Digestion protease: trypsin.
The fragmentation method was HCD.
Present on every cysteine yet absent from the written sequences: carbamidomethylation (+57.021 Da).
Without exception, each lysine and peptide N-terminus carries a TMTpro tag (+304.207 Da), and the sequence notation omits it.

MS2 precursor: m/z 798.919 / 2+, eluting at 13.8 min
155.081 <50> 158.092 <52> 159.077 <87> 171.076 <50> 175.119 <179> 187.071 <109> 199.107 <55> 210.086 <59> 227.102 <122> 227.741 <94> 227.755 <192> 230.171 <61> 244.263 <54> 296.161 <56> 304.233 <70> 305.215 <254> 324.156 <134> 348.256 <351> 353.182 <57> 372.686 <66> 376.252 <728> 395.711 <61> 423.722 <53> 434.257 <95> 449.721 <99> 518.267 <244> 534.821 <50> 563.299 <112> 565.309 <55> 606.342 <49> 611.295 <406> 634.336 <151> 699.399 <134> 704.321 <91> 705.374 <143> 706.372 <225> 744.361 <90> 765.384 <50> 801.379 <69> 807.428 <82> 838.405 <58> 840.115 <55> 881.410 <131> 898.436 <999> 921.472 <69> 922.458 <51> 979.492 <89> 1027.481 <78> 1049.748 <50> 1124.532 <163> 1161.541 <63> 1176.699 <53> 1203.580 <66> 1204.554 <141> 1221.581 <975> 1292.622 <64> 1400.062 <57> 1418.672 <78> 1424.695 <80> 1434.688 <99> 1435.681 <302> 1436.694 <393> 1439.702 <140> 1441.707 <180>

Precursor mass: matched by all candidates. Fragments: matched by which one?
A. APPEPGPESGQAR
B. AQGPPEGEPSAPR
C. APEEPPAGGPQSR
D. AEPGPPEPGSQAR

Answer: A
In terms of matched b and y ions, the counts are 14 for A, 4 for B, 5 for C and 7 for D.

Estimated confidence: secure
Identified fragments: 898.436 -> y9; 1221.581 -> y12; 376.252 -> b1; 611.295 -> y12^2; 348.256 -> a1; 305.215 -> tag ion; 518.267 -> y5; 175.119 -> y1; 1124.532 -> y11; 1204.554 -> y12-NH3; 699.399 -> b4; 324.156 -> y6^2; 881.410 -> y9-NH3; 227.102 -> internal PE; 449.721 -> y9^2; 744.361 -> y7; 1027.481 -> y10; 801.379 -> y8; 1203.580 -> y12-H2O; 372.686 -> y7^2; 199.107 -> internal PE-CO; 158.092 -> y1-NH3; 155.081 -> internal PG